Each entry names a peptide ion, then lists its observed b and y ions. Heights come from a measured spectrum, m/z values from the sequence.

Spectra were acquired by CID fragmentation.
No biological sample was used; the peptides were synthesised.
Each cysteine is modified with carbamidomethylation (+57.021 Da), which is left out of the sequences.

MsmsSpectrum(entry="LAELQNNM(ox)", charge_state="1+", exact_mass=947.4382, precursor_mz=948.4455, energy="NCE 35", mz=[280.096, 314.171, 394.139, 427.255, 522.198, 555.314, 635.282, 669.357, 764.324, 783.400, 835.361], abundance=[43, 152, 521, 174, 695, 576, 999, 445, 391, 782, 43], ann=["y2", "b3", "y3", "b4", "y4", "b5", "y5", "b6", "y6", "b7", "y7"])

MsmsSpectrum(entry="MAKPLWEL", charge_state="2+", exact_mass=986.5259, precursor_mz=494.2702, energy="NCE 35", mz=[203.085, 261.145, 331.180, 364.202, 393.231, 428.750, 447.224, 541.317, 657.361, 727.396, 785.456, 856.493], abundance=[80, 60, 80, 60, 30, 999, 110, 110, 280, 370, 310, 609], ann=["b2", "y2", "b3", "b6++", "y6++", "y7++", "y3", "b5", "y5", "b6", "y6", "y7"])

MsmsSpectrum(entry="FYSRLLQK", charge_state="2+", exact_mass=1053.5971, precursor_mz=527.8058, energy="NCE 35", mz=[251.173, 275.171, 277.640, 311.139, 334.182, 372.740, 388.255, 390.724, 398.171, 454.272, 454.753, 501.340, 554.272, 657.441, 667.356, 744.473, 780.440, 907.536, 908.499], abundance=[128, 77, 38, 115, 26, 166, 77, 38, 38, 602, 218, 205, 141, 26, 141, 922, 845, 128, 999], ann=["y4++", "y2", "b4++", "b2", "b5++", "y6++", "y3", "b6++", "b3", "y7++", "b7++", "y4", "b4", "y5", "b5", "y6", "b6", "y7", "b7"])

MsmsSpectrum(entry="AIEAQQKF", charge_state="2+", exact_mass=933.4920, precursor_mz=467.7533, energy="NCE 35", mz=[166.086, 185.128, 294.181, 311.171, 314.171, 375.693, 385.208, 422.240, 432.235, 513.267, 550.298, 621.336, 641.325, 750.378, 769.420], abundance=[310, 380, 120, 30, 120, 140, 679, 120, 70, 90, 140, 340, 210, 999, 569], ann=["y1", "b2", "y2", "y5++", "b3", "y6++", "b4", "y3", "y7++", "b5", "y4", "y5", "b6", "y6", "b7"])

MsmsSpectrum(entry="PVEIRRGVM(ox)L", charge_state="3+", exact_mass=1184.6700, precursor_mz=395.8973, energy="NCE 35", mz=[132.102, 197.128, 279.137, 296.168, 298.182, 326.171, 374.218, 376.232, 378.206, 430.760, 439.255, 454.277, 495.282, 527.795, 544.816, 591.328], abundance=[114, 143, 29, 57, 57, 228, 114, 143, 913, 571, 86, 86, 828, 999, 999, 57], ann=["y1", "b2", "y2", "y5++", "b5++", "b3", "y6++", "b6++", "y3", "y7++", "b4", "b8++", "y8++", "b9++", "y9++", "y5"])

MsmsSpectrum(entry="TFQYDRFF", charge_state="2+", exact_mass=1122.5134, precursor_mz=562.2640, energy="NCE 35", mz=[166.086, 249.123, 292.645, 313.155, 374.177, 377.182, 406.190, 438.206, 469.256, 479.725, 511.740, 540.245, 584.283, 655.272, 747.346, 811.373, 875.405, 958.442], abundance=[50, 350, 30, 130, 40, 170, 50, 589, 130, 230, 280, 649, 260, 50, 809, 140, 999, 210], ann=["y1", "b2", "y4++", "y2", "y5++", "b3", "b6++", "y6++", "y3", "b7++", "y7++", "b4", "y4", "b5", "y5", "b6", "y6", "b7"])

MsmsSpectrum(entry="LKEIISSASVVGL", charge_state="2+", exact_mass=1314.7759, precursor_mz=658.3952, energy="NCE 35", mz=[189.123, 242.186, 288.192, 371.229, 387.260, 465.269, 474.292, 484.313, 514.803, 545.329, 564.337, 592.848, 597.397, 601.853, 632.361, 684.429, 719.393, 771.461, 832.477, 842.498, 929.530, 945.562, 1028.599, 1074.604, 1127.667, 1184.688, 1202.699], abundance=[30, 40, 180, 60, 40, 20, 110, 280, 70, 110, 220, 190, 999, 80, 150, 210, 769, 110, 300, 260, 110, 40, 579, 50, 460, 60, 10], ann=["y2", "b2", "y3", "b3", "y4", "b9++", "y5", "b4", "b10++", "y6", "b11++", "b12++", "b5", "y12++", "y7", "b6", "y8", "b7", "y9", "b8", "b9", "y10", "b10", "y11", "b11", "b12", "y12"])

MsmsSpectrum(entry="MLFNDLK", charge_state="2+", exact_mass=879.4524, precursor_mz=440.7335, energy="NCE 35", mz=[245.132, 260.197, 375.224, 392.200, 489.267, 621.270, 636.335, 734.354, 749.419], abundance=[240, 130, 20, 30, 60, 140, 999, 10, 210], ann=["b2", "y2", "y3", "b3", "y4", "b5", "y5", "b6", "y6"])

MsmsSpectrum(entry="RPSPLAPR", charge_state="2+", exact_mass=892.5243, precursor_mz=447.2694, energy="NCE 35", mz=[175.119, 254.161, 272.172, 277.176, 311.687, 341.193, 343.209, 369.219, 438.246, 551.330, 553.346, 622.367, 640.378, 719.420, 737.430], abundance=[130, 109, 87, 130, 22, 22, 43, 87, 999, 130, 217, 739, 195, 152, 977], ann=["y1", "b2", "y2", "y5++", "b6++", "b3", "y3", "y7++", "b4", "b5", "y5", "b6", "y6", "b7", "y7"])

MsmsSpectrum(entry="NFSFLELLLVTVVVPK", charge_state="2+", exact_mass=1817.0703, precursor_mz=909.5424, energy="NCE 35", mz=[343.234, 349.151, 427.789, 442.302, 484.331, 496.219, 540.873, 541.371, 605.394, 609.303, 642.419, 661.937, 735.471, 738.346, 741.487, 778.987, 851.430, 852.521, 854.571, 964.514, 967.655, 1077.598, 1080.739, 1176.666, 1209.782, 1277.714, 1322.866, 1376.782, 1475.851, 1556.966, 1574.919, 1671.972], abundance=[563, 51, 179, 128, 154, 205, 128, 333, 51, 102, 589, 51, 102, 179, 794, 640, 128, 307, 487, 205, 256, 538, 282, 487, 154, 384, 77, 230, 999, 128, 897, 51], ann=["y3", "b3", "y8++", "y4", "y9++", "b4", "y10++", "y5", "y11++", "b5", "y6", "y12++", "y13++", "b6", "y7", "y14++", "b7", "y15++", "y8", "b8", "y9", "b9", "y10", "b10", "y11", "b11", "y12", "b12", "b13", "y14", "b14", "b15"])